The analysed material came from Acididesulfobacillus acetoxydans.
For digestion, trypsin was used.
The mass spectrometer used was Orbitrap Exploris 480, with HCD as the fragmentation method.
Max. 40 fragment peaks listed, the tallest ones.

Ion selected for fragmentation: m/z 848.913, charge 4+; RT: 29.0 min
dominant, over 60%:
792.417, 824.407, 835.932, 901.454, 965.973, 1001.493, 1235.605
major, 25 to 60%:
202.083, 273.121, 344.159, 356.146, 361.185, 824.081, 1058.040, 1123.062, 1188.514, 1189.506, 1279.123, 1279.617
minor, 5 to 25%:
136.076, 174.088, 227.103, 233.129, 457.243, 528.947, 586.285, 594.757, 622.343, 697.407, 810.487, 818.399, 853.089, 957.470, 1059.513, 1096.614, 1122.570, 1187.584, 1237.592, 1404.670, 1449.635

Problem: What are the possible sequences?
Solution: NSAALESYSPEELAEMSPQDAERLGIKDGER, confident, 99%

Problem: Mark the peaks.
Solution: 361.185: y_3, 622.343: y_11(2+), 792.417: y_14(2+), 835.932: y_15(2+), 901.454: y_16(2+), 965.973: y_17(2+), 1001.493: y_18(2+), 1058.040: y_19(2+), 1235.605: y_22(2+), 824.081: y_22(3+), 1279.123: y_23(2+), 853.089: y_23(3+), 202.083: b_2, 273.121: b_3, 344.159: b_4, 457.243: b_5, 586.285: b_6, 957.470: y_17-17(2+), 174.088: a_2, 227.103: internal-PE, 356.146: internal-PEE, 136.076: immonium Y, 1279.617: y_23(2+)+i
Probable second peptide in the scan: RLDQALLQTGPYPDSYYQEMR [z=3] - 697.407: b_6, 810.487: b_7, 1096.614: b_10, 1188.514: y_9